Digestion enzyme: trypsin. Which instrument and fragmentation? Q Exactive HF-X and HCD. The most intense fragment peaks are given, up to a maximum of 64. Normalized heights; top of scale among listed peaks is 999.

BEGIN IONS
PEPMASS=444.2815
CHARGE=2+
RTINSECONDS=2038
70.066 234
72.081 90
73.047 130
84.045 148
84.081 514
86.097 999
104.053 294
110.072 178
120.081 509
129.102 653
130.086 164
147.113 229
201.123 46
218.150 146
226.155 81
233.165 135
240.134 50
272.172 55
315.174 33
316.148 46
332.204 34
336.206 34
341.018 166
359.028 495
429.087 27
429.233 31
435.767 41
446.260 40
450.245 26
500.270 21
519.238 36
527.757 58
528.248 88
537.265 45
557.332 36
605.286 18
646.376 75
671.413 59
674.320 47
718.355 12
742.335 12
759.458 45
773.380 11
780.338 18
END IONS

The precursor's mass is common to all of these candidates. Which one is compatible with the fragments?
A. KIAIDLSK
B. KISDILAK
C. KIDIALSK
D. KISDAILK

(B)
The number of matched b and y ions is 3 for A, 5 for B, 3 for C and 3 for D.

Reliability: 95%
Fragment annotation: 86.097 = immonium L/I, 129.102 = y1-18, 84.081 = immonium K-17, 147.113 = y1, 130.086 = y1-17, 218.150 = y2, 646.376 = y6, 316.148 = int ISD, 201.123 = y2-17, 759.458 = y7, 435.767 = p-17^2+, 557.332 = b5, 429.233 = int ISDI